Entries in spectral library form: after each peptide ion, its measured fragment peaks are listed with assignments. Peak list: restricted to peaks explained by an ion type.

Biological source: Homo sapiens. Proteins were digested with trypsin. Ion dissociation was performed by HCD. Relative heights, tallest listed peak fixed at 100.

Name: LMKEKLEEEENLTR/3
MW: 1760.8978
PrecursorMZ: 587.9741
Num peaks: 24
102.06 31 imm. E
104.05 10 imm. M
158.09 16 y(1)-NH3
175.12 100 y(1)
217.14 71 a(2)
276.17 23 y(2)
353.22 9 EKL-H2O internal
371.23 9 EKL internal
389.18 9 MKE internal
389.25 18 y(3)
503.29 53 y(4)
614.32 8 y(5)-H2O
630.82 20 y(10) 2+
632.34 48 y(5)
695.34 18 y(11) 2+
759.39 54 y(12) 2+
761.37 44 y(6)
824.91 11 y(13) 2+
825.41 20 y(13) 2+ 13C
872.42 7 y(7)-H2O
890.42 37 y(7)
1001.46 22 y(8)-H2O
1019.46 62 y(8)
1132.55 66 y(9)
Confidence in the match: high, 99%

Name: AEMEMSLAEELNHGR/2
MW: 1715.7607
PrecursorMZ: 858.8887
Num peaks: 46
173.09 25 a(2)
175.12 8 y(1)
201.09 70 b(2)
232.14 17 y(2)
233.10 16 EM-CO internal
243.08 7 EM-H2O internal
261.09 50 EM internal
314.12 5 b(3)-H2O
330.11 8 EMS-H2O internal
332.13 33 b(3)
348.12 3 EMS internal
352.17 4 y(3)-NH3
369.20 19 y(3)
372.12 7 EME-H2O internal
390.13 8 EME internal
392.13 11 MEM internal
433.18 10 a(4)
443.16 4 b(4)-H2O
461.17 29 b(4)
466.21 7 y(4)-NH3
479.16 3 MEMS internal
483.24 19 y(4)
519.77 3 y(9) 2+
563.29 5 y(10) 2+
592.21 3 b(5)
596.33 21 y(5)
628.81 4 y(11) 2+
679.24 4 b(6)
708.34 4 y(6)-NH3
725.37 31 y(6)
836.40 3 y(7)-H2O
837.39 4 y(7)-NH3
854.41 51 y(7)
908.42 6 y(8)-NH3
925.45 91 y(8)
1021.50 4 y(9)-NH3
1038.53 43 y(9)
1107.56 6 y(10)-H2O
1108.54 10 y(10)-NH3
1125.56 100 y(10)
1239.59 5 y(11)-NH3
1256.60 53 y(11)
1367.63 4 y(12)-H2O
1368.63 4 y(12)-NH3
1385.65 25 y(12)
1516.69 10 y(13)
Confidence in the match: high, 99%